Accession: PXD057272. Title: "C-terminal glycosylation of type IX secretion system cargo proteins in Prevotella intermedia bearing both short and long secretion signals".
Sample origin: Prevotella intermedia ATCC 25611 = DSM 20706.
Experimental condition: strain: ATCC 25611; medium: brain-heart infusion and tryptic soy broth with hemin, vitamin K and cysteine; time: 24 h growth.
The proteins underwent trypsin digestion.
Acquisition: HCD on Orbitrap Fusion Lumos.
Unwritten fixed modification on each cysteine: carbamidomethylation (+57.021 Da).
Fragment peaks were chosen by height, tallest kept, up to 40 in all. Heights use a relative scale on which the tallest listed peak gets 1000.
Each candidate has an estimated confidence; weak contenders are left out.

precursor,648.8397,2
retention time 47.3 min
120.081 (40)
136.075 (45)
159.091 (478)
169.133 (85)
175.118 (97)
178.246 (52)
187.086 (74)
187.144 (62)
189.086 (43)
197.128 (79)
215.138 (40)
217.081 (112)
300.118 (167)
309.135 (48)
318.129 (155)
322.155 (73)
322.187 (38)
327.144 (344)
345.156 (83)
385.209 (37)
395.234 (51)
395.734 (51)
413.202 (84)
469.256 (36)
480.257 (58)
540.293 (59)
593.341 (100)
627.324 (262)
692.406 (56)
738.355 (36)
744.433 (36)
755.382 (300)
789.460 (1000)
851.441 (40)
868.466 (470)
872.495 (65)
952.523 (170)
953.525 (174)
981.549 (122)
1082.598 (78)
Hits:
  GTWYPVIGTFR - 0.99
Calculated mass: 1295.6663 Da | Precursor error: -1.1 ppm | Cleavages seen: 7 of 10 | Precursor neutral mass: 1295.665 Da
Fragment ions:
120.081 (40) "imm. F"
136.075 (45) "imm. Y"
159.091 (478) "imm. W"
169.133 (85) "internal PV-CO"
175.118 (97) "y1+"
178.246 (52) "?"
187.086 (74) "?"
187.144 (62) "?"
189.086 (43) "?"
197.128 (79) "internal PV"
215.138 (40) "?"
217.081 (112) "?"
300.118 (167) "?"
309.135 (48) "?"
318.129 (155) "?"
322.155 (73) "?"
322.187 (38) "y2+"
327.144 (344) "b3-H2O+"
345.156 (83) "b3+"
385.209 (37) "?"
395.234 (51) "y7++"
395.734 (51) "y7++ isotope"
413.202 (84) "?"
469.256 (36) "?"
480.257 (58) "y4+"
540.293 (59) "?"
593.341 (100) "y5+"
627.324 (262) "?"
692.406 (56) "y6+"
738.355 (36) "?"
744.433 (36) "?"
755.382 (300) "?"
789.460 (1000) "y7+"
851.441 (40) "?"
868.466 (470) "?"
872.495 (65) "?"
952.523 (170) "y8+"
953.525 (174) "y8+ isotope"
981.549 (122) "?"
1082.598 (78) "?"